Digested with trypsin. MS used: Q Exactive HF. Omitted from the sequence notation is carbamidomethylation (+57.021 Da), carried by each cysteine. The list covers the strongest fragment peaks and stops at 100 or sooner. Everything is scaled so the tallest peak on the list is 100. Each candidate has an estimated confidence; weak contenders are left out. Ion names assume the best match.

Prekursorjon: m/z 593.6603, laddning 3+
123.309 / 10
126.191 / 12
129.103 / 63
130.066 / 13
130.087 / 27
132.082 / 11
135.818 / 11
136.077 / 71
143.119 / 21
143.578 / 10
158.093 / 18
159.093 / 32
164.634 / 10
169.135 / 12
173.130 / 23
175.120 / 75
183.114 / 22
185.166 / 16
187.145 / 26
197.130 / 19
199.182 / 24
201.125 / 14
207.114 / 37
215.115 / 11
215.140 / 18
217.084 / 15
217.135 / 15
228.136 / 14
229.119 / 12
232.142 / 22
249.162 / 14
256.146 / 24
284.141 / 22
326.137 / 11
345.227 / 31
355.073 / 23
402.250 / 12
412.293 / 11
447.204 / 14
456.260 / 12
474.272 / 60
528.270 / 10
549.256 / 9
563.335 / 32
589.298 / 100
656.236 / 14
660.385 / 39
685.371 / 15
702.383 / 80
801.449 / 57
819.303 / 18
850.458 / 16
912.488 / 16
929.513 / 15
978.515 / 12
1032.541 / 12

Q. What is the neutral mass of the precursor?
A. 1777.959 Da, which is the difference m/z − 1.00728 multiplied by 3.

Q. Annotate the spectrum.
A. 175.120 y1, 232.142 y2, 345.227 y3, 474.272 y4, 589.298 y5, 702.383 y6, 801.449 y7, 929.513 y8, 850.458 b7, 978.515 b8, 158.093 y1-17, 215.115 y2-17, 456.260 y4-18, 912.488 y8-17, 685.371 b6-18, 187.145 TL-28 internal, 197.130 TL-18 internal, 201.125 LD-28 internal, 215.140 TL internal, 228.136 QV internal, 229.119 LD internal

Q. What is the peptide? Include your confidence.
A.
1) KTLLCSFQVLDELGR: confident, 99%

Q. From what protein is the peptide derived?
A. Cathepsin F (CTSF, Q9UBX1), residues 102 to 116.

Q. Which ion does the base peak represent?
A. The ion observed at m/z 589.298 is y5. It represents the last 5 residues (DELGR), charge 1+.